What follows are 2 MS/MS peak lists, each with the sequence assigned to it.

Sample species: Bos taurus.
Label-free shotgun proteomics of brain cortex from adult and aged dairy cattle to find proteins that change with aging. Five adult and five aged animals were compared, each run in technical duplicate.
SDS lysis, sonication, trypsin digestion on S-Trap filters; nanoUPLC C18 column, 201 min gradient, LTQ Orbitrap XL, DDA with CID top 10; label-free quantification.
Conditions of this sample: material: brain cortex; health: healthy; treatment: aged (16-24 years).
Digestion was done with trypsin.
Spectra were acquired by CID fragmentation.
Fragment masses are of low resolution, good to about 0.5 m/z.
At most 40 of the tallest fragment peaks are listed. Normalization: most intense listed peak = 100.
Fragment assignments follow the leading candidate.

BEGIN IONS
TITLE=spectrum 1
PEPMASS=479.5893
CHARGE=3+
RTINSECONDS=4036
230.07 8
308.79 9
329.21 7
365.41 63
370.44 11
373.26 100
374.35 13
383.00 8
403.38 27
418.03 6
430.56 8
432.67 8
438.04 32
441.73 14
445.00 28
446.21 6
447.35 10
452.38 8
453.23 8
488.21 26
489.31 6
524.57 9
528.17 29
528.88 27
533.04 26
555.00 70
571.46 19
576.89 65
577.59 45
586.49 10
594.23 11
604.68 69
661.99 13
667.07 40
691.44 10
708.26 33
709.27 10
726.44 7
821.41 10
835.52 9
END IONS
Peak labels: y3 (373.26) | y4 (488.21) | y5++ (308.79) | y6++ (365.41) | y9++ (555.00) | y9+++ (370.44) | y10++ (604.68) | y11++ (661.99) | y11+++ (441.73) | b2 (230.07) | b3 (329.21) | b6 (708.26) | b7 (821.41) | b9++ (533.04) | y3 iso1 (374.35) | y4 iso1 (489.31) | b6 iso1 (709.27)
Candidate: NDVHLEIKDPTR (firm)

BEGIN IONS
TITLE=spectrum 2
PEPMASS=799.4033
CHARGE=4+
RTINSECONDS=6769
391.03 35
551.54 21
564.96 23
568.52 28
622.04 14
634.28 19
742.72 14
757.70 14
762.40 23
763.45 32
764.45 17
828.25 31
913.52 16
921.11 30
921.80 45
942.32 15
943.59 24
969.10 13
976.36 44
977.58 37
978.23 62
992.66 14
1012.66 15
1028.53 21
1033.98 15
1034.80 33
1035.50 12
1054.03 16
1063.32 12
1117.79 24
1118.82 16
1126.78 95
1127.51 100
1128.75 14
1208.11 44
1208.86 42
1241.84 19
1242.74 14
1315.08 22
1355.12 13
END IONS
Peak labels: y5 (568.52) | y7++ (391.03) | y8 (943.59) | y13++ (742.72) | y15++ (828.25) | y16++ (921.11) | y18++ (1033.98) | y24+++ (913.52) | b11++ (564.96) | b12 (1241.84) | b21++ (1126.78) | b22++ (1208.11) | y5-NH3 (551.54) | b21-H2O++ (1117.79) | b12 iso1 (1242.74)
Candidate: LGVTSDDVKNVIIWGNHSSTQYPDVNHAK (good)